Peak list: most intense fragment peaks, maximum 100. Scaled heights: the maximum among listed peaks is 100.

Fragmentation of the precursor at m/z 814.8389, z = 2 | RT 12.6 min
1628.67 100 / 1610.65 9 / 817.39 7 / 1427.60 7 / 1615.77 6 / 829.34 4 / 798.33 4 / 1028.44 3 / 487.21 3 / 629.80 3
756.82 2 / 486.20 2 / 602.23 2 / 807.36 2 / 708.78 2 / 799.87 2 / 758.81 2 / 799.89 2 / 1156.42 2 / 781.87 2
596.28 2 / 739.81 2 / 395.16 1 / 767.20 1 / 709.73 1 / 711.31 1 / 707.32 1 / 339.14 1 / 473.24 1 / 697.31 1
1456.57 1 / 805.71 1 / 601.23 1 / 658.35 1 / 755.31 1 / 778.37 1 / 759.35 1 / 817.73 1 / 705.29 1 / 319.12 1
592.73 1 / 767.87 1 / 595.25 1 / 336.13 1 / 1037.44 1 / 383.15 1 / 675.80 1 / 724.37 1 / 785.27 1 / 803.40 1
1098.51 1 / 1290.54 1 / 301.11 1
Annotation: 595.25 = y5 | 829.34 = y7 | 1028.44 = y9 | 1290.54 = y11 | 1427.60 = y12 | 339.14 = b3 | 486.20 = b4 | 601.23 = b5 | 705.29 = y12-18^2+ | 1628.67 = prec
First choice: NSHFDAQSFSSMDR (90%)
Calculated mass: 1627.6685 Da | Explained intensity: 60% | Cleavages seen: 6 of 13 | Precursor neutral mass: 1627.663 Da | Order not fixed by the main ion series: N1-S2, A6-Q7, S8-F9, S10-R14

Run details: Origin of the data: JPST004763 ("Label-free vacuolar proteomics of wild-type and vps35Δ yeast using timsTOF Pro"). Sample from Saccharomyces cerevisiae. Conditions of this sample: strain: BY4741; material: isolated vacuoles; genotype: vps35 deletion; time: stationary phase. The proteins were cleaved with trypsin. Spectra were acquired on timsTOF Pro.